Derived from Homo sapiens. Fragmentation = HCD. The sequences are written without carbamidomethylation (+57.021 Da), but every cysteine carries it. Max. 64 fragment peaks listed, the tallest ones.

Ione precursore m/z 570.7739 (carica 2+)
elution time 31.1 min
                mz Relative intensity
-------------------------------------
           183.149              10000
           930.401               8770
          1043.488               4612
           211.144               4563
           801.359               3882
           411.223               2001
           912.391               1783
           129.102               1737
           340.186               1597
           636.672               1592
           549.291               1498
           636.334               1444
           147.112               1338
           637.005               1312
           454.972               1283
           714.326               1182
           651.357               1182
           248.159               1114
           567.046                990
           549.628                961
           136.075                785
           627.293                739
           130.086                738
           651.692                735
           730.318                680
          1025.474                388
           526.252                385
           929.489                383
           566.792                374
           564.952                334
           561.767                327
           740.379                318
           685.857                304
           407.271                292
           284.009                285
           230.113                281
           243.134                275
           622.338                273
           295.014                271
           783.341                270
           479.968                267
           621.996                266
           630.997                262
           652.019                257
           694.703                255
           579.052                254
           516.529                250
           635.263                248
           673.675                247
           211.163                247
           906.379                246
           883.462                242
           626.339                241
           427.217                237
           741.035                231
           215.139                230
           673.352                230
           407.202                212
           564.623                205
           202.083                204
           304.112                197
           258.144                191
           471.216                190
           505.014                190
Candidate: PLESSTDYTK (very high, 99%)
Mods: none
Formula: C49H77N11O20
Theoretical neutral mass: 1139.5346 Da
Error: -1.2 ppm
Explained intensity: 71%
Bonds covered: 9 of 9
Taxon: Homo sapiens
Precursor neutral mass: 1139.533 Da
Residues the ladder does not order: none
Fragment ions: 129.102 y1-H2O; 130.086 y1-NH3; 136.075 Imm-Y; 147.112 y1; 183.149 a2; 211.144 b2; 215.139 internal LE-CO; 243.134 internal LE; 248.159 y2; 304.112 internal ESS; 340.186 b3; 411.223 y3; 427.217 b4; 526.252 y4; 561.767 precursor-H2O++; 627.293 y5; 714.326 y6; 730.318 b7; 801.359 y7; 912.391 y8-H2O; 930.401 y8; 1025.474 y9-H2O; 1043.488 y9